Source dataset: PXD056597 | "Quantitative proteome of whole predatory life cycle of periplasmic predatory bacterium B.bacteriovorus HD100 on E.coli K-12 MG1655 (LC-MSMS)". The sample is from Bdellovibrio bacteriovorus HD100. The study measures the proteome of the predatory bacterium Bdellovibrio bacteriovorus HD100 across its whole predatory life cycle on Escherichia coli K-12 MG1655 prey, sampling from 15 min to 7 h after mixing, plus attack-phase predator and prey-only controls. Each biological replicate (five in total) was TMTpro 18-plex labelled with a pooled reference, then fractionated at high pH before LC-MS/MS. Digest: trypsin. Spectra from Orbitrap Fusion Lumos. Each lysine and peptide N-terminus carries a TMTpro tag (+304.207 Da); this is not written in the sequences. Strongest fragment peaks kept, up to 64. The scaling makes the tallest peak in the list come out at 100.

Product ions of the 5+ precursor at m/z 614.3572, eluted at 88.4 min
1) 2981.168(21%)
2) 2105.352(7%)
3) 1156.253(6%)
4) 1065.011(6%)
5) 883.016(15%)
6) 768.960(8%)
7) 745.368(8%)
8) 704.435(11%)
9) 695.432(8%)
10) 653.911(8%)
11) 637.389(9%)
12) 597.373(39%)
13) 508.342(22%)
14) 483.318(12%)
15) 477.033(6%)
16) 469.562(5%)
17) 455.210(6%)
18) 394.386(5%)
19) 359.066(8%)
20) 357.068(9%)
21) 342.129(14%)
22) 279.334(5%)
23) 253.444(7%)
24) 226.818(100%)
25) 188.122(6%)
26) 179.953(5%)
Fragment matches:
| m/z | ion |
|---|---|
| 508.342 | y2 |
| 637.389 | y3 |
| 483.318 | b3++ |
| 597.373 | b5++ |
| 653.911 | b6++ |
| 704.435 | b7++ |
| 768.960 | b8++ |
| 883.016 | b10++ |
| 695.432 | b7-H2O++ |
| 342.129 | PED internal |
| 455.210 | LPED internal |
Putative peptide: IKDLDITELDVLPEDLEGK - 90%
Mods: only the fixed ones | Chemical formula: C119[13C]21H234N24[15N]6O44 | Calculated monoisotopic mass: 3066.7522 Da | Mass error: -0.8 ppm | Intensity explained: 43% | Cleavages seen: 8 of 18 | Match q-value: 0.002 | Observed mass: 3066.750 Da | Order taken from the database: I1-D3, L4-D5, L9-D10, V11-L16, G18-K19